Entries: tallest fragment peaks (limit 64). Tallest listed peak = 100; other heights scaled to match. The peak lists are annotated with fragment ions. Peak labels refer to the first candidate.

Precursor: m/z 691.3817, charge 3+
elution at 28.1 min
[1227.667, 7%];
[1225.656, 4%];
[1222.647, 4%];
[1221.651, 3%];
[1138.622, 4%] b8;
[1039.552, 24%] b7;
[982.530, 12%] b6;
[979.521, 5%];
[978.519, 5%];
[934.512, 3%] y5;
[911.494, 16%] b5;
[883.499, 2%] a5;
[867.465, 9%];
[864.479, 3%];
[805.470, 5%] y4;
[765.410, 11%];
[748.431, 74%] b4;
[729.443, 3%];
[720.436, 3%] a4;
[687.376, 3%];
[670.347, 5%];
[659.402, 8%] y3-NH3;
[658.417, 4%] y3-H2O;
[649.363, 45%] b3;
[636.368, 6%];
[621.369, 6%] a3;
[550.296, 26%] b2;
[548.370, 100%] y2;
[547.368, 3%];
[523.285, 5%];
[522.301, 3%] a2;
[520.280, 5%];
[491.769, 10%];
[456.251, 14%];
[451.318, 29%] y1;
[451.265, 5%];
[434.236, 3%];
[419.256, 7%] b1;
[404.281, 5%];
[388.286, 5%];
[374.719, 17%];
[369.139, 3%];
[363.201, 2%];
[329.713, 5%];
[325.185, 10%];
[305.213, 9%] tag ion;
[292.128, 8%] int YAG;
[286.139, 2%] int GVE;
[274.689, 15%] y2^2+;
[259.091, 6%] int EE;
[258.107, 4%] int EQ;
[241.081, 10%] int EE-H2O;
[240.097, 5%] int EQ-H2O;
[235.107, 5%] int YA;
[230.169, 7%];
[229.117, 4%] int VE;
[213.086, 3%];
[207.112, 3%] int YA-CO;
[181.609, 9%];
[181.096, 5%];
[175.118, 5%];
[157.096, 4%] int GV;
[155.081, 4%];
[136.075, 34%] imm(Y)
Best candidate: [+304.2071]-NMVVYAGVEEQPK[+304.2071]
Assignment confidence: firm
Calculated monoisotopic mass: 2071.1269 Da; Precursor mass error: -1.8 ppm; Matched intensity: 71%; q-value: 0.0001; Source protein: Proteasome activator complex subunit 4 (PSME4, Q14997); Protein's organism: Homo sapiens; Neutral mass: 2071.123 Da

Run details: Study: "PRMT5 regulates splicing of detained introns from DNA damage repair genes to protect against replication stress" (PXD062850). The sample is from Homo sapiens. Sample details: material: Merkel cell carcinoma cells. Proteolytic enzyme: trypsin. MS/MS on Orbitrap Eclipse, fragmentation by HCD.